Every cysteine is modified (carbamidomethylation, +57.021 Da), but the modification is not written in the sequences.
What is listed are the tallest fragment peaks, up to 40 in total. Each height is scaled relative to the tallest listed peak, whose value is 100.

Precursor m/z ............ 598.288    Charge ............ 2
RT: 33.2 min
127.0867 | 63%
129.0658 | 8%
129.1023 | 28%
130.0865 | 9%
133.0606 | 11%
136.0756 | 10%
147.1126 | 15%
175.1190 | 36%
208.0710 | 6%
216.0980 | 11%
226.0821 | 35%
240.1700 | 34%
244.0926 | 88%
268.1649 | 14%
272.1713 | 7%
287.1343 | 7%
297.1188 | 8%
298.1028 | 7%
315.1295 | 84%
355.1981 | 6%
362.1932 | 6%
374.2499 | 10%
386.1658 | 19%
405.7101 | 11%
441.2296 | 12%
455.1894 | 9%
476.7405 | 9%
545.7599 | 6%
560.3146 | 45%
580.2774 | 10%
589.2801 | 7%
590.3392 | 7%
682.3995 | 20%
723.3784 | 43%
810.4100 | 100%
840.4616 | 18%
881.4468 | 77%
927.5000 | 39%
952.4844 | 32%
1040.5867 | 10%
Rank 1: (+27.99)-SQAASYGEAKR
Probability: 85%
Other contenders: S(+27.99)QAASYGEAKR (prob. 5%)
The site of the modification is ambiguous.
Backbone bonds with an ion: 7 of 10 | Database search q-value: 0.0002 | Protein's organism: Mus musculus | Measured neutral mass: 1194.561 Da | Stretches of unproven order: S1-Q2, G7-E8, A9-K10
Annotation for the leading candidate: 810.4100 [y7+], 244.0926 [b2+], 315.1295 [b3+], 881.4468 [y8+], 560.3146 [y5+], 723.3784 [y6+], 175.1190 [y1+], 226.0821 [b2-H2O+], 952.4844 [y9+], 386.1658 [b4+], 441.2296 [y8++], 216.0980 [a2+], 405.7101 [y7++], 374.2499 [y3+], 136.0756 [Imm-Y], 476.7405 [y9++], 455.1894 [b5-H2O+], 297.1188 [b3-H2O+], 287.1343 [a3+], 298.1028 [b3-NH3+], 589.2801 [p-H2O++], 362.1932 [y6++]

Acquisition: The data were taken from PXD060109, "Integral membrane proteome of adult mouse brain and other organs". The sample material stems from Mus musculus. Sample conditions: genotype: wild type; material: skeletal muscle; extract: integral membrane fraction (carbonate-extracted); time: adult. Digest: trypsin.